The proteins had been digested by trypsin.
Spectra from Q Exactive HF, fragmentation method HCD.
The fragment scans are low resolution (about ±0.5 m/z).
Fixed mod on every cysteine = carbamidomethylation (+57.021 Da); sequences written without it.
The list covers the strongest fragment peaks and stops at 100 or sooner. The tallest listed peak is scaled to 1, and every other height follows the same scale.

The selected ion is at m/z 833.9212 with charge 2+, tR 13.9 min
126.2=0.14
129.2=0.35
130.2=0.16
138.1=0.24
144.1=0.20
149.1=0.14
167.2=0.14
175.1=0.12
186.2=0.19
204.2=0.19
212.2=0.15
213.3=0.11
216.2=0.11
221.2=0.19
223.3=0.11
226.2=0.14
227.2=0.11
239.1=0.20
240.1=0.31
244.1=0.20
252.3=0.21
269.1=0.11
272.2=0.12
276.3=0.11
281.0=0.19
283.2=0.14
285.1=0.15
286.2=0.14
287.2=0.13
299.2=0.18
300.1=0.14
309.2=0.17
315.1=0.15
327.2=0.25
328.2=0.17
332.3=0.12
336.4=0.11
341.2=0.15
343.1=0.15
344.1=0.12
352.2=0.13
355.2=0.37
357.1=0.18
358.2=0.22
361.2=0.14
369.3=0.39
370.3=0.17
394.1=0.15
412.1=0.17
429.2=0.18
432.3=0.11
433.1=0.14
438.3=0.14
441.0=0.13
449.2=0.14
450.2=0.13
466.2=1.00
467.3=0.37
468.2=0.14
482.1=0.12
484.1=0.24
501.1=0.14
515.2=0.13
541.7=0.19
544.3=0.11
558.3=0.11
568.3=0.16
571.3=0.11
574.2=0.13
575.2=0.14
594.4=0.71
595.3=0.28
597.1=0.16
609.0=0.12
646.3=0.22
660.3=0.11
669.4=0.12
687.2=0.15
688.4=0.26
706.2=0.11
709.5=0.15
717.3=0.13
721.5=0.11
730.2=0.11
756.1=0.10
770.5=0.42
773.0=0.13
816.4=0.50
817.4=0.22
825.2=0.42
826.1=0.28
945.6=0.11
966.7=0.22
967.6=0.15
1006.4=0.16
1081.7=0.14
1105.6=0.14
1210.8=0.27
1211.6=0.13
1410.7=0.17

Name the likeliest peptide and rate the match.
QQSIEDKEDKPPPR
Assignment confidence: 99%
Alternative assignments: -

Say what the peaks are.
175.1 is y1+ | 272.2 is y2+ | 369.3 is y3+ | 466.2 is y4+ | 594.4 is y5+ | 709.5 is y6+ | 966.7 is y8+ | 1081.7 is y9+ | 1210.8 is y10+ | 1410.7 is y12+ | 239.1 is b2-H2O+ | 240.1 is b2-NH3+ | 327.2 is b3-NH3+ | 568.3 is b5-H2O+ | 558.3 is a5+ | 825.2 is precursor-H2O++ | 467.3 is y4+ M+1 | 595.3 is y5+ M+1 | 967.6 is y8+ M+1 | 1211.6 is y10+ M+1

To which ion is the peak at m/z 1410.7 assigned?
m/z 1410.7, ion y12+, the last 12 residues (SIEDKEDKPPPR), charge 1+.

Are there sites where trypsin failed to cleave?
Missed cleavage count: 1; located after K7.

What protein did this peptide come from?
Protein PRRC2B (PRRC2B, Q5JSZ5), residues 478 to 491.